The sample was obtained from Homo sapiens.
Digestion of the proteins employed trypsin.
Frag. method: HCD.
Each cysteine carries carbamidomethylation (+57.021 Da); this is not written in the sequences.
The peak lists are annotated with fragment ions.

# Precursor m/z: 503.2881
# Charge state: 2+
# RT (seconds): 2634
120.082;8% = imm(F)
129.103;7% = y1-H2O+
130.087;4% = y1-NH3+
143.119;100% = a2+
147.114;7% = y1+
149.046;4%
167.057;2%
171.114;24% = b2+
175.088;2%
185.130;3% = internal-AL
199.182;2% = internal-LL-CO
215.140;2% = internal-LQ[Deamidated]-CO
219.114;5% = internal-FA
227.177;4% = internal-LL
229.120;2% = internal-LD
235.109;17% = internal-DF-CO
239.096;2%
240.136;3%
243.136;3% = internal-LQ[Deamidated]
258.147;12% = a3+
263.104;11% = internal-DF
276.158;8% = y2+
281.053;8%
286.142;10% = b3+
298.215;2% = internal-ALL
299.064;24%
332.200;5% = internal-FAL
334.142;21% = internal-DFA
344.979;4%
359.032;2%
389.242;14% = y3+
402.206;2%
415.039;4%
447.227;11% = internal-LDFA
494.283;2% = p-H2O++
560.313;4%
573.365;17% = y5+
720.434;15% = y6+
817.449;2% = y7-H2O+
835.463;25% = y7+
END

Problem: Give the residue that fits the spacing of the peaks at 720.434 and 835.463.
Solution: The match is aspartate (D): gap 115.029, residue mass 115.027.

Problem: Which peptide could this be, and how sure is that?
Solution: GLDFALLQ[Deamidated]K [secure]